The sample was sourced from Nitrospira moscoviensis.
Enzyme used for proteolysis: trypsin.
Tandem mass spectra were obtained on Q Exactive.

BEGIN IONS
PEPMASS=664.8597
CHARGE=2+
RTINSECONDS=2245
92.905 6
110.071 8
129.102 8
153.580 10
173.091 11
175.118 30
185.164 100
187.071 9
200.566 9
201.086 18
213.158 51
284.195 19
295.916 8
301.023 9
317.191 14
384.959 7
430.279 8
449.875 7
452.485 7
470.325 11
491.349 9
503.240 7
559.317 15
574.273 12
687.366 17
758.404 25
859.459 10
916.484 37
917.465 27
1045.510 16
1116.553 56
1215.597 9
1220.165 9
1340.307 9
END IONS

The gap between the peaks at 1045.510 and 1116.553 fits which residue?
Taking the difference yields 71.043, in agreement with alanine (A), residue mass 71.037.

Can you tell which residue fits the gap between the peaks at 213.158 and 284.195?
The step is 71.037; alanine (A) has residue mass 71.037 and matches it.

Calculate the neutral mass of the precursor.
1327.705 Da, which is the difference m/z − 1.00728 multiplied by 2.

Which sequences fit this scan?
IVAEGTAQEIAAR (0.99)

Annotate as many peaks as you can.
173.091,TA internal
175.118,y1
185.164,a2
187.071,EG internal
201.086,AE internal
213.158,b2
284.195,b3
317.191,y3
430.279,y4
559.317,y5
687.366,y6
758.404,y7
859.459,y8
916.484,y9
1045.510,y10
1116.553,y11

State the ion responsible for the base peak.
m/z 185.164: a2, the first 2 residues (IV), charge 1+, minus CO.

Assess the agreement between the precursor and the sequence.
Computed m/z 664.8621, giving -3.6 ppm error.

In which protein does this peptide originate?
ABC-type transport system, ATP-binding component (NITMOv2_3673, A0A0K2GGH9), residues 213 to 225.

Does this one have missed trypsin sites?
None were missed.